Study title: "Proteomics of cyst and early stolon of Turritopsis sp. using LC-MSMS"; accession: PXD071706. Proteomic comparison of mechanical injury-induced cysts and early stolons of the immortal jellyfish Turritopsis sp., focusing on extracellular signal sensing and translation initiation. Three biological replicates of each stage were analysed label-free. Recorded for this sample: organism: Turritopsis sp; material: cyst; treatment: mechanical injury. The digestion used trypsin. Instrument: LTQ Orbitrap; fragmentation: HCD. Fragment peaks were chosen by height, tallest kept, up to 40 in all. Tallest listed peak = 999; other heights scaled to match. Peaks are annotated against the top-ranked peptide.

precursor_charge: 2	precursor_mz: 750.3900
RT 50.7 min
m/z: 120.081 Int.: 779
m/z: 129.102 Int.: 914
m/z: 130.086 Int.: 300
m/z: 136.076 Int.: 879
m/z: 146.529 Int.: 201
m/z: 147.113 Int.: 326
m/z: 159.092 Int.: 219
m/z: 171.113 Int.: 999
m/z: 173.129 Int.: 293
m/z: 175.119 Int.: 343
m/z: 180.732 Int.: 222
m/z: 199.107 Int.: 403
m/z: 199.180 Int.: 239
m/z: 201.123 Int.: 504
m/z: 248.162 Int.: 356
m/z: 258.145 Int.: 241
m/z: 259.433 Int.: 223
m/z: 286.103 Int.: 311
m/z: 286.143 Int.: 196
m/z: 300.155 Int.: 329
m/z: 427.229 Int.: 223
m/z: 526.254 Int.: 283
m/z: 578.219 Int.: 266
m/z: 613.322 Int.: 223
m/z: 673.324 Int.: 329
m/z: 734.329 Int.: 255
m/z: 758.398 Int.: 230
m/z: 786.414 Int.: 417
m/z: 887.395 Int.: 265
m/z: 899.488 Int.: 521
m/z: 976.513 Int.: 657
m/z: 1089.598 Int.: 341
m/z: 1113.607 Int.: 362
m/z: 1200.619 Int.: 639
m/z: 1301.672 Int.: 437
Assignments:
* 171.113 = a2
* 129.102 = y1-H2O
* 136.076 = immonium Y
* 120.081 = immonium F
* 1200.619 = y10
* 899.488 = y7
* 1301.672 = y11
* 786.414 = y6
* 199.107 = b2
* 248.162 = y2
* 300.155 = b3
* 673.324 = y5
* 147.113 = y1
* 130.086 = y1-NH3
* 526.254 = y4
* 613.322 = internal-PTSDVL
* 286.143 = internal-PTS
Interpretation: TPTSDVLIFDYTK (0.99)
Monoisotopic mass: 1498.7555 Da; Error: +6.6 ppm; Bonds covered: 8 of 12